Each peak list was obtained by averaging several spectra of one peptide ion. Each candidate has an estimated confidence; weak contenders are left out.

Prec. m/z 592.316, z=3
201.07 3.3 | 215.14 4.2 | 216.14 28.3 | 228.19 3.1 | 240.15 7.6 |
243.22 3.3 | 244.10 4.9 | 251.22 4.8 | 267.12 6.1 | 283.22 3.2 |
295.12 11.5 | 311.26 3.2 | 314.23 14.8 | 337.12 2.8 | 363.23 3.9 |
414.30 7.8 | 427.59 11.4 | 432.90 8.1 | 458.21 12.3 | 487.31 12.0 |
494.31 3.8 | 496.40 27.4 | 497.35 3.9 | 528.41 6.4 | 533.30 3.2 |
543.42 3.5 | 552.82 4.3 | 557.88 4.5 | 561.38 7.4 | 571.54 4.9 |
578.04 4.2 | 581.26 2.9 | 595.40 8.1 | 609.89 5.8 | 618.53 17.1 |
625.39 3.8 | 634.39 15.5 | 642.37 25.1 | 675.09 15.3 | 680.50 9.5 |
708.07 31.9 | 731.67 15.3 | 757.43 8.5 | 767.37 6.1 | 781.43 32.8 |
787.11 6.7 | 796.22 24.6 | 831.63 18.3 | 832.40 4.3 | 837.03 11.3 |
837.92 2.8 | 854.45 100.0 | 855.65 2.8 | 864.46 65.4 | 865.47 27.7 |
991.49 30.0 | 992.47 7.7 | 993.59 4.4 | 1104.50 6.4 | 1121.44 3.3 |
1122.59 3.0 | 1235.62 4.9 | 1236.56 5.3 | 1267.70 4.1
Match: LAELLNEKPGDTVGYR
Estimated probability: 99%
Mods: none
Calculated mass: 1773.9261 Da
Share of listed intensity explained: 32%
Protein: ATP-dependent RNA helicase HrpB (hrpB, P37024)
Protein positions: 68-83
Ions assigned: 314.23 -> b3, 432.90 -> y8 2+, 494.31 -> y4, 533.30 -> b10 2+, 561.38 -> y10 2+, 595.40 -> y5, 618.53 -> y11 2+, 675.09 -> y12 2+, 731.67 -> y13 2+, 767.37 -> y7, 796.22 -> y14 2+, 831.63 -> y15 2+, 864.46 -> y8, 865.47 -> y8 isotope, 1235.62 -> y11

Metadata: The sample was sourced from Escherichia coli. Fragmentation type: HCD. Expect fragment mass errors of up to 0.5 m/z.